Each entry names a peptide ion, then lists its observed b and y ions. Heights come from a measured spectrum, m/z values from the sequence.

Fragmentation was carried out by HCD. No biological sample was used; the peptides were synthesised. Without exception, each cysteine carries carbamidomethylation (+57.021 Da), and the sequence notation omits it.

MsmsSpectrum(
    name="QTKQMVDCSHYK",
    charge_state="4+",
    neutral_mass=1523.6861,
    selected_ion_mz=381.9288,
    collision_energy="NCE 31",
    Mz=np.array([147.1128, 224.1212, 267.6372, 309.1574, 310.1761, 347.6525, 358.2085, 405.1660, 432.5339, 447.2350, 454.7002, 466.2164, 486.2671, 520.2204, 534.2671, 584.2497, 617.3076, 694.2977, 809.3246, 908.3931]),
    int=np.array([39, 4, 10, 3, 56, 47, 28, 70, 2, 32, 22, 3, 5, 6, 64, 7, 3, 56, 100, 12]),
    label=["y1", "y3^2+", "y4^2+", "b5^2+", "y2", "y5^2+", "b3", "y6^2+", "y10^3+", "y3", "y7^2+", "y11^3+", "b4", "y8^2+", "y4", "y9^2+", "b5", "y5", "y6", "y7"]
)

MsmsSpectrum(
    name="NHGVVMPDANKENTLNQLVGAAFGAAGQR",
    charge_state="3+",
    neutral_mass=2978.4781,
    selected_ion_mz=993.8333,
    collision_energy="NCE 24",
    Mz=np.array([175.1190, 252.1091, 309.1306, 408.1990, 507.2674, 559.2947, 638.3079, 706.3631, 777.4002, 850.3876, 905.4588, 931.9443, 973.0161, 988.4863, 1004.5272, 1035.4677, 1038.0205, 1065.5562, 1117.6113, 1137.5684, 1163.5626, 1171.5961, 1211.1027, 1237.1162, 1286.6505, 1359.7128, 1364.6954]),
    int=np.array([12, 35, 12, 24, 18, 18, 29, 18, 18, 6, 59, 6, 24, 100, 29, 12, 24, 6, 18, 12, 6, 35, 6, 18, 24, 12, 24]),
    label=["y1", "b2", "b3", "b4", "b5", "y6", "b6", "y7", "y8", "b8", "y10", "b17^2+", "y19^2+", "b18^2+", "y11", "b10", "b19^2+", "y21^2+", "y12", "b22^2+", "b11", "y23^2+", "b23^2+", "y24^2+", "y25^2+", "y14", "y27^2+"]
)

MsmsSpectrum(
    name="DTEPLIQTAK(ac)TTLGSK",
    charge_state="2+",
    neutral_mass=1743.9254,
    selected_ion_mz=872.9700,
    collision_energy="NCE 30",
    Mz=np.array([147.1128, 217.0819, 291.1663, 346.1245, 404.2504, 443.1772, 505.2980, 556.2613, 606.3457, 669.3454, 700.4114, 776.4512, 847.4883, 948.5360, 1076.5946, 1189.6787, 1302.7627, 1399.8156]),
    int=np.array([6, 11, 18, 4, 6, 13, 14, 19, 23, 16, 91, 24, 37, 55, 100, 47, 6, 34]),
    label=["y1", "b2", "y3", "b3", "y4", "b4", "y5", "b5", "y6", "b6", "y13^2+", "y7", "y8", "y9", "y10", "y11", "y12", "y13"]
)

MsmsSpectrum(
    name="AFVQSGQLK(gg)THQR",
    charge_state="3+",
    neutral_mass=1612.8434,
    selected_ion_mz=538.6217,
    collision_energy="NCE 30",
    Mz=np.array([175.1190, 219.1128, 303.1775, 318.1812, 392.2146, 440.2365, 448.7567, 512.7859, 533.2719, 541.2841, 584.8127, 648.8420, 698.3762, 771.9104, 783.4220, 896.5061, 1168.6182]),
    int=np.array([12, 69, 9, 13, 4, 18, 6, 5, 6, 53, 100, 65, 92, 7, 17, 12, 10]),
    label=["y1", "b2", "y2", "b3", "y5^2+", "y3", "y6^2+", "y7^2+", "b5", "y4", "y9^2+", "y10^2+", "y11^2+", "y12^2+", "y5", "y6", "y9"]
)

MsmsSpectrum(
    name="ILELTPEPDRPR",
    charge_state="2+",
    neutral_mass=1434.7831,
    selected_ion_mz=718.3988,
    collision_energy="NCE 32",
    Mz=np.array([175.1190, 227.1754, 272.1717, 356.2180, 428.2728, 433.7276, 540.7935, 605.3148, 640.3525, 661.8568, 866.4479, 967.4955]),
    int=np.array([50, 67, 33, 83, 83, 50, 33, 33, 33, 17, 100, 17]),
    label=["y1", "b2", "y2", "b3", "y3", "y7^2+", "y9^2+", "y10^2+", "y5", "y11^2+", "y7", "y8"]
)

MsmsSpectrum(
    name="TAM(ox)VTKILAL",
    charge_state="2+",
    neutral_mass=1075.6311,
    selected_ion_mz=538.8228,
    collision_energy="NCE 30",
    Mz=np.array([132.1019, 173.0921, 203.1390, 316.2231, 320.1275, 324.6729, 381.2149, 419.1959, 437.7570, 452.7804, 473.2755, 488.2990, 520.2436, 557.4021, 648.3385, 658.4498, 757.5182, 761.4226, 874.5067, 904.5536, 945.5438, 975.5907]),
    int=np.array([65, 63, 100, 9, 51, 9, 9, 27, 9, 88, 26, 60, 28, 14, 21, 70, 65, 59, 56, 60, 49, 11]),
    label=["y1", "b2", "y2", "y3", "b3", "b6^2+", "b7^2+", "b4", "b8^2+", "y8^2+", "b9^2+", "y9^2+", "b5", "y5", "b6", "y6", "y7", "b7", "b8", "y8", "b9", "y9"]
)